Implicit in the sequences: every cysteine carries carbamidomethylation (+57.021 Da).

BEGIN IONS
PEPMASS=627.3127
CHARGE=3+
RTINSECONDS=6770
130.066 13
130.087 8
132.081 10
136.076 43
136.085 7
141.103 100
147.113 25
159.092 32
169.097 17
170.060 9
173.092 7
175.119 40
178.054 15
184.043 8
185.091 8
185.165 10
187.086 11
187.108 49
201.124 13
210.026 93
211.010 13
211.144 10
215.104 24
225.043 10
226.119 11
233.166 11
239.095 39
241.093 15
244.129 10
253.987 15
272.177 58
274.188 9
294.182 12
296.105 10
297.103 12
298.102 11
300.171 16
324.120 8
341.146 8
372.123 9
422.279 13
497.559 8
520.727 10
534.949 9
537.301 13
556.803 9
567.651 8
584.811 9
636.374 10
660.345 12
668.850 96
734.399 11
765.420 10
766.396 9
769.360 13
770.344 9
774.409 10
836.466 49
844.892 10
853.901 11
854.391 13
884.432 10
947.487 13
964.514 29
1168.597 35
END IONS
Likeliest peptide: IWEDPAGFQAEVDKFK (0.99)
Error: +0.6 ppm
Bonds covered: 12 of 15
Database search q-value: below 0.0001
Observed mass: 1878.916 Da
Order not fixed by the main ion series: I1-W2, E3-D4, P5-A6
Peak identities: y1 (147.11), y2 (294.18), y3 (422.28), y4 (537.30), y5 (636.37), y6 (765.42), y7 (836.47), y8 (964.51), y10 (1168.60), y10 2+ (584.81), y12 2+ (668.85), b2 (300.17), b7 (769.36), y1-NH3 (130.09), y8-NH3 (947.49), y12-NH3 2+ (660.35), a2 (272.18), PAG internal (226.12), DPAG internal (341.15), imm W (159.09)

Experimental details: Proteolysis: trypsin. Note that the instrument was Q Exactive.